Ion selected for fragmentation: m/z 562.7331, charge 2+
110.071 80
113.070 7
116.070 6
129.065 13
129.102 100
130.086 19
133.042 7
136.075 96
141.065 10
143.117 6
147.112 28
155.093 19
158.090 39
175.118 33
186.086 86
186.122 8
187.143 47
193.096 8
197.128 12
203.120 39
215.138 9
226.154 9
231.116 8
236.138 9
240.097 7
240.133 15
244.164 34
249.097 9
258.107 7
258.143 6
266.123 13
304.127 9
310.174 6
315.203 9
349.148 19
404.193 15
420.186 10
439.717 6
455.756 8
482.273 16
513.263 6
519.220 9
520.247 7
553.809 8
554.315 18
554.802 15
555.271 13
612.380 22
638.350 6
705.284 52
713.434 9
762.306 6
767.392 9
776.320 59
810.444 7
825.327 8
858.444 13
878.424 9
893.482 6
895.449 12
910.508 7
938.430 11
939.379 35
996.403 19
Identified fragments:
147.112,y1+
244.164,y2+
404.193,y3+
519.220,y4+
705.284,y6+
776.320,y7+
939.379,y8+
996.403,y9+
129.065,b1+
186.086,b2+
349.148,b3+
420.186,b4+
129.102,y1-H2O+
130.086,y1-NH3+
226.154,y2-H2O+
158.090,a2+
240.097,int. AGE-H2O
258.107,int. AGE
133.042,immonium C(cam)
136.075,immonium Y
Top hit: [Carbamidomethyl]-AGYAGEDC[Carbamidomethyl]PK (fairly confident)
Formula: C46H69N13O18S
Matched intensity: 53%
Cleavages seen: 8 of 9
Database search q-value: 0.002
Stretches of unproven order: G5-E6

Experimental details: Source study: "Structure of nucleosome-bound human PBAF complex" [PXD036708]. The sample under study is from Homo sapiens. The digesting enzyme was trypsin. Fragmentation: HCD; instrument: Q Exactive.